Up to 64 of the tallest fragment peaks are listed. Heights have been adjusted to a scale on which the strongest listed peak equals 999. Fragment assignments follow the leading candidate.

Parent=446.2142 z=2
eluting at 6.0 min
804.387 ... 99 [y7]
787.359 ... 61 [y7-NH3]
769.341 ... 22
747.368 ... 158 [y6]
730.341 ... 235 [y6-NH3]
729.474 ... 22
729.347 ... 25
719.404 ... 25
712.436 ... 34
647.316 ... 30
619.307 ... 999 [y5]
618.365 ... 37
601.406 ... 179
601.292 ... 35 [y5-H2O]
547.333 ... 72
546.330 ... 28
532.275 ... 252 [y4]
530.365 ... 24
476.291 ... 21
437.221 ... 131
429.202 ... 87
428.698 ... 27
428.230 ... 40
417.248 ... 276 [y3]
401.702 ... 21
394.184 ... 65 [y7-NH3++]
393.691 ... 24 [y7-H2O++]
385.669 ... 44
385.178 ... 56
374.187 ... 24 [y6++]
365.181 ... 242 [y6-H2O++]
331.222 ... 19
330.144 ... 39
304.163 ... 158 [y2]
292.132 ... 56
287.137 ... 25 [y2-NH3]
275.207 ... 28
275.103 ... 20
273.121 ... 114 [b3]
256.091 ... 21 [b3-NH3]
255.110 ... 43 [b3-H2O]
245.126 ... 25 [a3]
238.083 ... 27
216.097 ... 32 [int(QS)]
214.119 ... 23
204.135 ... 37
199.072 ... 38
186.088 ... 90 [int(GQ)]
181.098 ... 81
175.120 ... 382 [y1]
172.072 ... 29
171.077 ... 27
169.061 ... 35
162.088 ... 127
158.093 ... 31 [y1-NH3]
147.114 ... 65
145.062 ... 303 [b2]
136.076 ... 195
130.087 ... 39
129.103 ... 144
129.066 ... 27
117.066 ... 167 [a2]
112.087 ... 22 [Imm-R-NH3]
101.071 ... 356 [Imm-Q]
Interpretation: SGQSDLER, 99%
Chemical formula: C34H58N12O16
Share of listed intensity explained: 68%
Bond coverage: 7 of 7
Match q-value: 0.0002
Source protein: CobQ/CobB/MinD/ParA nucleotide binding domain protein (DEACI_4122, A0A8S0WAB2)
Species: Acididesulfobacillus acetoxydans

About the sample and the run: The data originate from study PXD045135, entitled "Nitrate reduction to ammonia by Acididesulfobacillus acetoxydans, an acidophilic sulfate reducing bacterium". Sample origin: Acididesulfobacillus acetoxydans. Conditions of this sample: strain: DSM 29876; material: cells; medium: anoxic basal medium with glycerol and yeast extract; time: mid-exponential phase; treatment: nitrate as electron acceptor (20 mM nitrate). Protease used: trypsin. MS instrument: Orbitrap Exploris 480 | fragmentation: HCD.